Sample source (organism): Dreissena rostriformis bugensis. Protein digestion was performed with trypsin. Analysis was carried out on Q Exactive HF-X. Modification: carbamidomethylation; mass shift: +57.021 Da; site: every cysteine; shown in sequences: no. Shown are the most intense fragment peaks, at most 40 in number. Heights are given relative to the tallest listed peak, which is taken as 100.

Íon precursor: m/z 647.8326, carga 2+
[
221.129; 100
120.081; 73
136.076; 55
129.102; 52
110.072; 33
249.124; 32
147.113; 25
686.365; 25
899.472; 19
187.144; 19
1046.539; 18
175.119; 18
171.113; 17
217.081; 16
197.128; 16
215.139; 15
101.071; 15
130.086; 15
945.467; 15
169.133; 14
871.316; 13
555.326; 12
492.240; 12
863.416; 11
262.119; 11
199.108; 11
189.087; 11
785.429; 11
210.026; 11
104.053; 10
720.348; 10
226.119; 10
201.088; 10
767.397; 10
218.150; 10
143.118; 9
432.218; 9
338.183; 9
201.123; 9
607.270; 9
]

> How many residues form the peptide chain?
Its length is 11 residues.

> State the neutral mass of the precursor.
1293.651 Da, i.e. (m/z − 1.00728) × 2.

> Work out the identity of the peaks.
immonium M at 104.05, immonium H at 110.07, immonium F at 120.08, y(1)-H2O at 129.10, y(1)-NH3 at 130.09, y(1) at 147.11, y(2)-NH3 at 201.12, y(2) at 218.15, a(2) at 221.13, b(2) at 249.12, int(FN) at 262.12, int(SHI) at 338.18, y(5) at 555.33, y(6) at 686.37, y(7) at 785.43, y(8) at 899.47, y(9) at 1046.54

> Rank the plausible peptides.
TFFNVMSHIAK
Est. probability: 99%
Also possible: none

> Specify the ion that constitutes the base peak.
m/z 221.129 is assigned as a(2), that is, the first 2 residues (TF), charge 1+, minus CO.

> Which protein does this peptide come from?
ATPase V1 complex subunit H C-terminal domain-containing protein (DPMN_183171, A0A9D4I3D5, Dreissena polymorpha), residues 145 to 155.